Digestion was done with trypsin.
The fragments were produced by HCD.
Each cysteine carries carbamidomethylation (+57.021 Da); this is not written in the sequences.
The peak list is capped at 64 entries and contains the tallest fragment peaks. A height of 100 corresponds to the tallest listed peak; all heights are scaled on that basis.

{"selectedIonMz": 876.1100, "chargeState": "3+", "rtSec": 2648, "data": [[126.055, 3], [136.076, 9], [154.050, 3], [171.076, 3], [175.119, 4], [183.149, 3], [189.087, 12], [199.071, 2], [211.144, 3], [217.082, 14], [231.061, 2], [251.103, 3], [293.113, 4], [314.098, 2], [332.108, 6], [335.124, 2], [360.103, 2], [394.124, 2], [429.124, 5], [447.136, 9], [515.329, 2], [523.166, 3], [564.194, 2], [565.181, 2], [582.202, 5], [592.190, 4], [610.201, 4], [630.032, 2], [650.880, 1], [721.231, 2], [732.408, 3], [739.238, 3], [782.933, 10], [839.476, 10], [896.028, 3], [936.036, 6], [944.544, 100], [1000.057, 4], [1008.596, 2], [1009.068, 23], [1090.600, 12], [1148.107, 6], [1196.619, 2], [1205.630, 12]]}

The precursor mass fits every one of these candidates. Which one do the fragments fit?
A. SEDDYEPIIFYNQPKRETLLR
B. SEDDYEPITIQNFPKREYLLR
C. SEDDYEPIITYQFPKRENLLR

Option C, SEDDYEPIITYQFPKRENLLR.

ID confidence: 99%
Peak identities: 136.076: imm Y | 175.119: y1 | 183.149: PI-CO internal | 189.087: a2 | 199.071: b2-H2O | 211.144: PI internal | 217.082: b2 | 231.061: DD internal | 293.113: YE internal | 314.098: b3-H2O | 332.108: b3 | 360.103: EDD internal | 394.124: DDY internal | 429.124: b4-H2O | 447.136: b4 | 515.329: y4 | 523.166: EDDY internal | 582.202: a5 | 592.190: b5-H2O | 610.201: b5 | 650.880: y10++ | 721.231: b6-H2O | 732.408: y11++ | 739.238: b6 | 782.933: y12++ | 839.476: y13++ | 896.028: y14++ | 936.036: y15-NH3++ | 944.544: y15++ | 1000.057: y16-H2O++ | 1008.596: y8-NH3 | 1009.068: y16++ | 1090.600: y17++ | 1148.107: y18++ | 1196.619: y19-H2O++ | 1205.630: y19++